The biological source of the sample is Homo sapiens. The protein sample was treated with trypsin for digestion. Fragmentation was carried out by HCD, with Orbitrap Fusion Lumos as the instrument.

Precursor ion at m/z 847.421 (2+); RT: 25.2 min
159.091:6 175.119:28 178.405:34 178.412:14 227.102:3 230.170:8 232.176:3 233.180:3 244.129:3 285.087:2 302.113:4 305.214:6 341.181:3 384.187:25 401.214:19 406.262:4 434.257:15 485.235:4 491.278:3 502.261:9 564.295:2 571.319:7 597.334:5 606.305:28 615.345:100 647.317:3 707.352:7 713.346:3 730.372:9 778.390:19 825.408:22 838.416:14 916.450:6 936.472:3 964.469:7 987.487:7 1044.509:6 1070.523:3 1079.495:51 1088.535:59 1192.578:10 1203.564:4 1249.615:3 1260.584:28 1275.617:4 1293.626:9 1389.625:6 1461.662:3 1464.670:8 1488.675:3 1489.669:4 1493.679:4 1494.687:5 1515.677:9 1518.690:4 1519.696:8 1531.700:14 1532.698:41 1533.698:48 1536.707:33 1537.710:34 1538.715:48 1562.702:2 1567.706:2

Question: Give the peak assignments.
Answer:
175.119	y1 +R
401.214	y3 +PE
502.261	y4 +T
615.345	y5 +L
730.372	y6 +D
916.450	y7 +W
987.487	y8 +A
1088.535	y9 +T
1203.564	y10 +D
1260.584	y11 +G
434.257	b1 +[+304.2071]-E
491.278	b2 +G
606.305	b3 +D
707.352	b4 +T
778.390	b5 +A
964.469	b6 +W
1079.495	b7 +D
1192.578	b8 +L
1293.626	b9 +T
384.187	y3-NH3
485.235	y4-NH3
597.334	y5-H2O
713.346	y6-NH3
1070.523	y9-H2O
1275.617	b9-H2O
406.262	a1
936.472	a6
838.416	parent-H2O^2+
227.102	internal PE
302.113	internal WD
159.091	immonium W
305.214	whole tag

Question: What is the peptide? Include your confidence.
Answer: {"[+304.2071]-EGDTAWDLTPER": "high"}

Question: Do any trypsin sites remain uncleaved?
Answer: It has none.

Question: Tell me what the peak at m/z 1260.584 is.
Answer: Ion y11 is the peak at m/z 1260.584: the last 11 residues (GDTAWDLTPER), charge 1+.